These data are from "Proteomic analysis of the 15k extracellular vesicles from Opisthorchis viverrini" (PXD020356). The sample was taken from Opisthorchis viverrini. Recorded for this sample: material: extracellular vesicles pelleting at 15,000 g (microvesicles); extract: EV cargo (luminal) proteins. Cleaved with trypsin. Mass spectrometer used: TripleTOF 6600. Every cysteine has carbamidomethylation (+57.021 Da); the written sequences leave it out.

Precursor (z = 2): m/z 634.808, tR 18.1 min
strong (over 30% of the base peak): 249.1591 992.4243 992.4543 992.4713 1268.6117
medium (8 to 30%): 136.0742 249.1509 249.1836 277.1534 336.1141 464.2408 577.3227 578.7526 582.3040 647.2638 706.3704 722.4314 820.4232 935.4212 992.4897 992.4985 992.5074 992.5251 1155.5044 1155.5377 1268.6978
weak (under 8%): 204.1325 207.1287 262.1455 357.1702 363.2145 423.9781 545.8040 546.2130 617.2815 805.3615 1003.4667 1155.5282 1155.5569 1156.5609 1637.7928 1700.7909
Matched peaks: y4 (464.2408); y5 +I (577.3227); y6 +E (706.3704); y7 +N (820.4232); y9 +GD (992.4713); y10 +Y (1155.5282); b2 +LY (277.1534); b7 (805.3615); b5-NH3 (546.2130); a2 (249.1591); prec (1268.6117); Imm-Y (136.0742)
Top candidate: LYGDNEITTSR
P(correct): 0.99
Mods: none | Formula: C53H85N15O21 | Calculated monoisotopic mass: 1267.6044 Da | Explained intensity: 48% | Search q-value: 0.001 | Measured neutral mass: 1267.601 Da